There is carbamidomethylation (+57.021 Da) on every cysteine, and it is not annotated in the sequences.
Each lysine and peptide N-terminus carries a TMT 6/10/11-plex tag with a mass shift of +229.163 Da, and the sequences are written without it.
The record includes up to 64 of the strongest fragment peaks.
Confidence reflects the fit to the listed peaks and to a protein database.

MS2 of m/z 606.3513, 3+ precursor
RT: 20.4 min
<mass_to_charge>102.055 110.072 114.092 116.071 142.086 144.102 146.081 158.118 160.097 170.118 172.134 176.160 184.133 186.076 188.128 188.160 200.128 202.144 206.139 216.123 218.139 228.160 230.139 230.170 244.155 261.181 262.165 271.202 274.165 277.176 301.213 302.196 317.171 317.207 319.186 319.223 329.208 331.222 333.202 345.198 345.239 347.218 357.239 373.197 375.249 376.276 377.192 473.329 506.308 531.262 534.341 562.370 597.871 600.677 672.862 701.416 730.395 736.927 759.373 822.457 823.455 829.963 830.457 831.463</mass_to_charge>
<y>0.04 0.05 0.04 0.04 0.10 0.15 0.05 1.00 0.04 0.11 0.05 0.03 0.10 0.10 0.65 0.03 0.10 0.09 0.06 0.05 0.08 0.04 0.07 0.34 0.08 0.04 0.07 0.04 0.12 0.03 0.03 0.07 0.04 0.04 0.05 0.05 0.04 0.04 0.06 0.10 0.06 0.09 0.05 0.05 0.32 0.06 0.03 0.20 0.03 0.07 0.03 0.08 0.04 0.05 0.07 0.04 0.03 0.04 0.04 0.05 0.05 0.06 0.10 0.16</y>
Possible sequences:
#1 DGEVEKNNPK (confidence 0.90)
Molecular formula: C70[13C]12H136N17[15N]3O25
Theoretical neutral mass: 1816.0299 Da
Error: +1.2 ppm
Bond coverage: 6 of 9
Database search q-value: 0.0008
Species: Mus musculus
Stretches of unproven order: G2-E3, V4-E5
Identified fragments:
- 102.055: imm E
- 230.170: tag ion
- 345.198: b1
- 376.276: y1
- 473.329: y2
- 531.262: b3
- 600.677: precursor-NH3^3
- 672.862: b8^2
- 701.416: y4
- 736.927: y9^2
- 759.373: b5

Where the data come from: Sampled organism(s): Mus musculus. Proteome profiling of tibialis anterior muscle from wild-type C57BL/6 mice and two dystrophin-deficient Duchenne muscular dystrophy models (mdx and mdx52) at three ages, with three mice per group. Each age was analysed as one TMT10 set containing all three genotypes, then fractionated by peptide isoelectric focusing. The sample: strain: C57BL/6 background; material: tibialis anterior muscle; health: mixed: healthy and Duchenne muscular dystrophy models; time: 16 weeks of age; multiplexed genotypes: wild type, mdx, mdx52 (3 mice each); fraction: IEF fraction 61. For digestion, trypsin was used. MS/MS on Q Exactive, fragmentation by HCD.